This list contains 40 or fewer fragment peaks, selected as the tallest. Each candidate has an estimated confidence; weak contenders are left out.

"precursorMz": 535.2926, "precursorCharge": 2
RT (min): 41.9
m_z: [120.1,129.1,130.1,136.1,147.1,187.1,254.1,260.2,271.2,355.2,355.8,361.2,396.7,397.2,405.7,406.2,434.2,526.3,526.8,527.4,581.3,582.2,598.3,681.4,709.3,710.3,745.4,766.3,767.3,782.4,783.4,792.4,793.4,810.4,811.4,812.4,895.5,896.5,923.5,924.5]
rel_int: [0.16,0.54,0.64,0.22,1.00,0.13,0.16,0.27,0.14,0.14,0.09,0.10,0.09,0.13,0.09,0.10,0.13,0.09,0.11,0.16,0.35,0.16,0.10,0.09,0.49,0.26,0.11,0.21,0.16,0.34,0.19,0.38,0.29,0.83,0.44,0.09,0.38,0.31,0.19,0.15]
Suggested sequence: NRYFQTIK
Assignment confidence: 99%
PTMs: none
Calculated mass: 1068.5716 Da
Bond coverage: 6 of 7
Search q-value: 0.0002
Protein: Complement C3 (C3, P01027)
Position in protein: 880-887
Order not shown by the fragments: N1-R2
Ions assigned:
120.1 → immonium F
129.1 → y1-H2O
130.1 → y1-NH3
136.1 → immonium Y
147.1 → y1
254.1 → b2-NH3
260.2 → y2
271.2 → b2
355.2 → b5++
361.2 → y3
405.7 → b6++
406.2 → a3
434.2 → b3
526.3 → precursor-H2O++
581.3 → b4
582.2 → b4 isotope
681.4 → a5
709.3 → b5
710.3 → b5 isotope
782.4 → y6-NH3 or a6
792.4 → b6-H2O
810.4 → b6
811.4 → b6 isotope
923.5 → b7

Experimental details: The sample was taken from Mus musculus. The digestion used trypsin. Fragment masses are of low resolution, good to about 0.5 m/z.